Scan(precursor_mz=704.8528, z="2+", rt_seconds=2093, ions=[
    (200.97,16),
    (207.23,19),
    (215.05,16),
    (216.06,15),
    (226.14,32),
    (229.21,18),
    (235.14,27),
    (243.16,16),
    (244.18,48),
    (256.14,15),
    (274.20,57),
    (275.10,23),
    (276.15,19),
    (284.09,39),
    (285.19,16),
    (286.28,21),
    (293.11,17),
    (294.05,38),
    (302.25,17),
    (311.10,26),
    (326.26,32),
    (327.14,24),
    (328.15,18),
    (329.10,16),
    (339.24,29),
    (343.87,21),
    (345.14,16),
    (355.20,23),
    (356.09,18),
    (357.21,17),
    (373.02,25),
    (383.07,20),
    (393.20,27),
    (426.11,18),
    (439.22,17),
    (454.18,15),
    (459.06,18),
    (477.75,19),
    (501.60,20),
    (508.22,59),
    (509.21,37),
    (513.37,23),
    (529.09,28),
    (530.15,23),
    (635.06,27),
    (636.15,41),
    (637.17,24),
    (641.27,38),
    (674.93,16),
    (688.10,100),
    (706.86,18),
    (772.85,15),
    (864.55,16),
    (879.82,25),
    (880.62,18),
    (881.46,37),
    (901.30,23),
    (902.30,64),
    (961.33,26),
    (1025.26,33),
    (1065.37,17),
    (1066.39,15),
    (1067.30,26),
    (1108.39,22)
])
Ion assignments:
ion	m/z
y3 +IGR	345.14
y4 +Y	508.22
b4	529.09
b8	901.30
y2-NH3	215.05
b2-NH3	326.26
Hits:
- WRADGSLDYIGR | 90%
Theoretical neutral mass: 1407.6895 Da
Intensity explained: 10%
Bond coverage: 3 of 11
Protein match: Dimodular nonribosomal peptide synthase (dhbF, P45745)
Neutral mass: 1407.691 Da
Order not shown by the fragments: W1-D4, G5-D8, I10-R12

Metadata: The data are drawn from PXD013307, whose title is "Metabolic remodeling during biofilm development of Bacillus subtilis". In terms of species, the sample is from Bacillus subtilis subsp. subtilis NCIB 3610 = ATCC 6051 = DSM 10. Sample conditions: strain: NCIB 3610; material: pellicle biofilm cells; time: 32 h. Digestion: trypsin. Fragmentation | HCD. Low-resolution MS/MS; allow 0.5 m/z on fragment masses.